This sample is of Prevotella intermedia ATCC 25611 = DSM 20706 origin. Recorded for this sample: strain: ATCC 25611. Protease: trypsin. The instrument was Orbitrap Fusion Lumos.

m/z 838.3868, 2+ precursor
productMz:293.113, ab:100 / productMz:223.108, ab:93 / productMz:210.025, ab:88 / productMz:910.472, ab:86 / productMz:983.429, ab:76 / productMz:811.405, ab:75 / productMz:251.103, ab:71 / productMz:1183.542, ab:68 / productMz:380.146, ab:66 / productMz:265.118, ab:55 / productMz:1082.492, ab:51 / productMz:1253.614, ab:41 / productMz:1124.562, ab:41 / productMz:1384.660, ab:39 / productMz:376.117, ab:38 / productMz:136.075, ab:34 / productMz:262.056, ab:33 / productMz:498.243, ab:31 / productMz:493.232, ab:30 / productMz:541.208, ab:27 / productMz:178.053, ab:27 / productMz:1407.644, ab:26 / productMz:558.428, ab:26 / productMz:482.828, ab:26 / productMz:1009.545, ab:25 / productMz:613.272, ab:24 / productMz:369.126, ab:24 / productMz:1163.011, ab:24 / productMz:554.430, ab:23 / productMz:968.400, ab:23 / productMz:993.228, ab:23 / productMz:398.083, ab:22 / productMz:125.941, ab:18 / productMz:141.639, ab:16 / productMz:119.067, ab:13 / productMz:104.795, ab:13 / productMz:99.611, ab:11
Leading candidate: SYELTVNGTGIATC[+119.0041]K
Assignment confidence: 0.90
Alternatives: n/a
Elemental formula: C69H114N18O26S2
Calculated monoisotopic mass: 1674.7593 Da
Precursor mass error: -0.2 ppm
Explained intensity: 36%
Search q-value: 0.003
Measured neutral mass: 1674.759 Da
Residues the ladder does not order: S1-Y2, N7-I11, A12-T13, C14-K15
Matched peaks: y2 = 369.126; y4 = 541.208; y9 = 983.429; y10 = 1082.492; y11 = 1183.542; b2 = 251.103; b3 = 380.146; b4 = 493.232; a2 = 223.108; Imm-Y = 136.075